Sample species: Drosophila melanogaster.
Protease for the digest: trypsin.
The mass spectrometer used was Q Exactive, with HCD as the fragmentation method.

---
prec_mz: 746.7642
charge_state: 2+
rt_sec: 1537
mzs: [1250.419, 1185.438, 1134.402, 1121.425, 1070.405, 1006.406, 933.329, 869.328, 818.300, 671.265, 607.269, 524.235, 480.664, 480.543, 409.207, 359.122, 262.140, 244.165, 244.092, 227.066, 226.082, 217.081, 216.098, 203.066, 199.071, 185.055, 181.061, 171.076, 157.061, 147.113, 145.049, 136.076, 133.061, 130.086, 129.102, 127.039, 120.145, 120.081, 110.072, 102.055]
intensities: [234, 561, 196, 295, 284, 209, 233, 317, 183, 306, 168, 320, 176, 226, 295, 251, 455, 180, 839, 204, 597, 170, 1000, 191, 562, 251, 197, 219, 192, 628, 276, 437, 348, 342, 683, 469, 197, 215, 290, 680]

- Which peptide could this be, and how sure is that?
    NEDSNDM(ox)M(ox)DFDK 99%

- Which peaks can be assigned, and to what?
  102.055  Imm-E
120.081  Imm-F
129.102  y1-H2O
130.086  y1-NH3
147.113  y1
185.055  internal-DS-H2O
203.066  internal-DS
216.098  a2
226.082  b2-H2O
227.066  b2-NH3
244.092  b2
262.140  y2
359.122  b3
409.207  y3
524.235  y4
607.269  y5-CH4SO
671.265  y5
818.300  y6
869.328  y7-CH4SO
933.329  y7
1070.405  y9-CH4SO
1134.402  y9
1185.438  y10-CH4SO

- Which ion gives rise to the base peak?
  What appears at m/z 216.098 is a2, namely the first 2 residues (NE), charge 1+, minus CO.

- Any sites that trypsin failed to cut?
  No missed cleavages.

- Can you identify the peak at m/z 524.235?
  For m/z 524.235, the assignment is y4: the last 4 residues (DFDK), charge 1+.

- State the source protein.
  LD23187p (Dmel\CG6686, Q95TU2), residues 732 to 743; number of other genes with the same peptide: 1.